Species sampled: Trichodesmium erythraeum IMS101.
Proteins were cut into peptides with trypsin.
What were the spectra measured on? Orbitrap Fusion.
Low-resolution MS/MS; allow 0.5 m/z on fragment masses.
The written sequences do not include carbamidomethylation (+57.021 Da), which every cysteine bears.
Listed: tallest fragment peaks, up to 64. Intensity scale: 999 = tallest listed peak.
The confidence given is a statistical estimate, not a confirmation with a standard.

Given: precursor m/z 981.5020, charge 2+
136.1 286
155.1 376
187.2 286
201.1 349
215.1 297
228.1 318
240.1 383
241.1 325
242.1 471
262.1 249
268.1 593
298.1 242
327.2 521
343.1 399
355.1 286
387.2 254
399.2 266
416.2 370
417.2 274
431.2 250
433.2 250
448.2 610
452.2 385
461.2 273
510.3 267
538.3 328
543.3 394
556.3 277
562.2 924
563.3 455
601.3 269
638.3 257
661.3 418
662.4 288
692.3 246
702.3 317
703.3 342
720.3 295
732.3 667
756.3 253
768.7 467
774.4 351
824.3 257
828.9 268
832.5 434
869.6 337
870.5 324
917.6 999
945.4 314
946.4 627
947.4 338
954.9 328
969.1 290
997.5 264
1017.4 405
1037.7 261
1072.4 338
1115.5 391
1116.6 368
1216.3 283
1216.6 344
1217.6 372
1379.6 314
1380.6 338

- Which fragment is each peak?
  immonium Y	136.1
a2	201.1
y2	262.1
b3-18	298.1
y3-17	431.2
y3	448.2
b5-18	452.2
y4	562.2
y4 isotope	563.3
y5	661.3
y6	732.3
y8	945.4
b10	1017.4
y10	1115.5
y11	1216.6
y12	1379.6
y12 isotope	1380.6

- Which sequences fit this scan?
  EVSPGIYTGLNVAVNWDK
Confidence: confident